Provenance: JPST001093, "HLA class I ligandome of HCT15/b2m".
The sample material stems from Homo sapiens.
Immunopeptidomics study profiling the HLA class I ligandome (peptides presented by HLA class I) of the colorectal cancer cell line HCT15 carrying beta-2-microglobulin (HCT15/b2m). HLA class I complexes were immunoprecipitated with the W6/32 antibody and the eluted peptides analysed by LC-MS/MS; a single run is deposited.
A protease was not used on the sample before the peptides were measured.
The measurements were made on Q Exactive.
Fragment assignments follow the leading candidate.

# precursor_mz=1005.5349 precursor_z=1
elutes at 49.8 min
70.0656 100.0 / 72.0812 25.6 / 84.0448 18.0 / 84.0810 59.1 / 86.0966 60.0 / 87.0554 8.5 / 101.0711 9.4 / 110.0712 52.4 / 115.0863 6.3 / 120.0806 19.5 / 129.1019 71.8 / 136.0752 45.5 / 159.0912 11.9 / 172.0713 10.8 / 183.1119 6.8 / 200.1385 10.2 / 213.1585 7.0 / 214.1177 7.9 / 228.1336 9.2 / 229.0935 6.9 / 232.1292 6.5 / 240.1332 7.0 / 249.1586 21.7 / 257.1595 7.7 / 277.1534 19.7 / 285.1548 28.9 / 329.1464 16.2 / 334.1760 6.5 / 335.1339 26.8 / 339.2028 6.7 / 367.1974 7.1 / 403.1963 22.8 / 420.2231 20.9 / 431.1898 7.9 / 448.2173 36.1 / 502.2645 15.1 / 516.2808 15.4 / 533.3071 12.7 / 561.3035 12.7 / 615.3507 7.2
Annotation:
m/z 72.0812: Imm-V
m/z 86.0966: Imm-L/I
m/z 87.0554: Imm-N
m/z 136.0752: Imm-Y
m/z 214.1177: y2-H2O
m/z 232.1292: y2
m/z 249.1586: a2
m/z 277.1534: b2
m/z 285.1548: int(GNI)
m/z 334.1760: b3
m/z 335.1339: int(YGN)
m/z 420.2231: a4
m/z 431.1898: b4-NH3
m/z 448.2173: b4
m/z 533.3071: a5
m/z 561.3035: b5
Match: LYGNIVNNV (99%)
Modifications: none
Molecular formula: C45H72N12O14
Matched intensity: 41%
Backbone bonds with an ion: 5 of 8
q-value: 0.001
Species: Homo sapiens
Order not fixed by the main ion series: L1-Y2, V6-N7, N8-V9